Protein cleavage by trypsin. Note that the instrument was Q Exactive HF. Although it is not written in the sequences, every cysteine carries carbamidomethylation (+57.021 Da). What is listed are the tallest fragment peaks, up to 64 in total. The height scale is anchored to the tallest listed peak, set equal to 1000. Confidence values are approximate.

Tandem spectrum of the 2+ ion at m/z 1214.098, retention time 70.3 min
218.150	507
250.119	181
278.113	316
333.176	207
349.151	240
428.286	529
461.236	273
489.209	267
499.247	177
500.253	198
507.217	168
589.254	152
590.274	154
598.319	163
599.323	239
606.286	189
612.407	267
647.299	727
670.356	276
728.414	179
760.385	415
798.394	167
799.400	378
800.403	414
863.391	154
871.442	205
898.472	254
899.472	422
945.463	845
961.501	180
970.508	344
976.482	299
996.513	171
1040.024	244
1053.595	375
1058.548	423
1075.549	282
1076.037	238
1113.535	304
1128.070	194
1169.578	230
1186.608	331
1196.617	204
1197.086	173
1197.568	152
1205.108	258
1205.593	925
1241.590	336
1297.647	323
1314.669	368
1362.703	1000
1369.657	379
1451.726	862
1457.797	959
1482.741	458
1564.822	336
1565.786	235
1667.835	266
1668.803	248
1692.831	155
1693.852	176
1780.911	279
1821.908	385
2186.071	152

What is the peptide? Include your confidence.
NYASAVEQLHQQLGQLGEQDAK [0.99]

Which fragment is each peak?
1205.593 = parent-NH3++, 1451.726 = y13, 945.463 = y9, 647.299 = y6, 218.150 = y2, 1482.741 = b13, 1058.548 = y10, 760.385 = y7, 1821.908 = y16, 1369.657 = b12, 1314.669 = y12, 1564.822 = y14, 1241.590 = b11, 1186.608 = y11, 1297.647 = y12-NH3, 278.113 = b2, 1113.535 = b10, 976.482 = b9, 1075.549 = y20++, 1780.911 = b16, 461.236 = y4, 489.209 = b5-H2O, 1667.835 = b15, 1205.108 = parent-H2O++, 1040.024 = y19++, 349.151 = b3, 1169.578 = y11-NH3, 333.176 = y3, 606.286 = b6, 250.119 = a2, 996.513 = y18++, 507.217 = b5, 590.274 = y5, 863.391 = b8, 589.254 = b6-NH3

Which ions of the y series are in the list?
y2, y3, y4, y5, y6, y7, y9, y10, y11, y12, y13, y14, y16, y18, y19 and y20.